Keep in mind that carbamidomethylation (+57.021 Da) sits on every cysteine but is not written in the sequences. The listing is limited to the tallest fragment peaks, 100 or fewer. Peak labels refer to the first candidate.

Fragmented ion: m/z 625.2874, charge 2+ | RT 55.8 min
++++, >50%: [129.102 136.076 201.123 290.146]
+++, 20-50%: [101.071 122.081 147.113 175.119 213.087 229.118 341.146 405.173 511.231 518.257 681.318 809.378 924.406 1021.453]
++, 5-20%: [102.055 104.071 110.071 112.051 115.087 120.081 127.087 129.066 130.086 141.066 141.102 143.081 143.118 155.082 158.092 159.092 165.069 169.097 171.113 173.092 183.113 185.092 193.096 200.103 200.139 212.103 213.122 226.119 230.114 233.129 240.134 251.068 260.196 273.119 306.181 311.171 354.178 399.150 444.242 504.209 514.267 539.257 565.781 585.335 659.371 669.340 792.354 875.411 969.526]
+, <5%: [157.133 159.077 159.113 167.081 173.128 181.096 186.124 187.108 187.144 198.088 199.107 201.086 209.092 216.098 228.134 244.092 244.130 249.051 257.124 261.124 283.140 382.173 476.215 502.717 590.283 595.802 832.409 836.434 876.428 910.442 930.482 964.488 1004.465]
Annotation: y1 175.119; y2 290.146; y3 405.173; y4 518.257; y5 681.318; y6 809.378; y7 924.406; y8 1021.453; y8++ 511.231; b2 229.118; y1-NH3 158.092; y2-NH3 273.119; y6-NH3 792.354; y8-NH3++ 502.717; a2 201.123; int PDQ 341.146; int PDQY 504.209; Q immonium 101.071; E immonium 102.055; Y immonium 136.076
First choice: VEPDQYIN(+0.98)DR
Match probability: 0.99
Chemical formula: C53H80N14O21
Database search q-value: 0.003
Protein match: Aconitate hydratase, mitochondrial (D9Q98_001559, A0A9D4Z034)
Protein positions: 38-47
Organism: Chlorella vulgaris
Residues the ladder does not order: V1-E2

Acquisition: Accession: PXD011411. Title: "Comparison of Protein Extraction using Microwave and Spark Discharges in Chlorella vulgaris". The material is from Chlorella vulgaris. Conditions of this sample: material: whole cells; treatment: spark discharge; extract: pellet; time: directly processed. Proteins were proteolysed with trypsin. Tandem mass spectra were obtained on Q Exactive by means of HCD fragmentation.